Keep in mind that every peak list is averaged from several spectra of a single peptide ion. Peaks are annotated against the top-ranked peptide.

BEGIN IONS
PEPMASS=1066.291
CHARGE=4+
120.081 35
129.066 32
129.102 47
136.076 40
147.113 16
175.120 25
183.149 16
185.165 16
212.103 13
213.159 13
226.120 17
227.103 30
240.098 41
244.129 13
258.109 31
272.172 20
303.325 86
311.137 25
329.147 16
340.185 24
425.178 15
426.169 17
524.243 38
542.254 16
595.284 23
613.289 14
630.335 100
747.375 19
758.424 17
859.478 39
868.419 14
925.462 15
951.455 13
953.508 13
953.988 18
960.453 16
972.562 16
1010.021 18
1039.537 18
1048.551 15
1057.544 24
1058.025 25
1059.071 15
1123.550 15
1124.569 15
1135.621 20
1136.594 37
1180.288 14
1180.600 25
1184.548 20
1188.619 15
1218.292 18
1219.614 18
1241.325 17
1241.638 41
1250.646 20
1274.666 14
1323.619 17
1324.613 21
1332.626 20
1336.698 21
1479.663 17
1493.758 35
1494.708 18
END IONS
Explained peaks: 175.120 y1 +R, 272.172 y2 +P, 630.335 y5 +PFN, 758.424 y6 +K, 859.478 y7 +T, 972.562 y8 +I, 1135.621 y9 +Y, 1250.646 y10 +D, 1493.758 y13 +GAD, 747.375 y13++, 868.419 y15++ +EI, 953.508 y17++ +GL, 1010.021 y18++ +L, 1136.594 y30+++, 240.098 b2 +E(pyro)Q, 311.137 b3 +A, 425.178 b4 +N, 524.243 b5 +V, 595.284 b6 +A, 1057.544 y19-H2O++, 212.103 a2, 129.066 int. GA, 244.129 int. DK, 120.081 Imm-F, 136.076 Imm-Y
Sequence: E(pyro)QANVALM(ox)FLTGRDN(deam)EVDKILGLEIGADDYITKPFNPR
Estimated probability: 85%
Other contenders: none close
Mods: cyclisation to pyroglutamate on E1, oxidation on M8 and deamidation on N15 | Elemental formula: C189H297N49O61S | Bonds covered: 18 of 37 | Source protein: Aerobic respiration control protein ArcA (arcA, P0A9Q1) | Organism: Escherichia coli | Order not fixed by the main ion series: E1-Q2, L7-M8, F9-I20, G22-L23, E24-I25, G26-D28, P34-N36

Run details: The sample originates from Escherichia coli. The fragments were produced by HCD.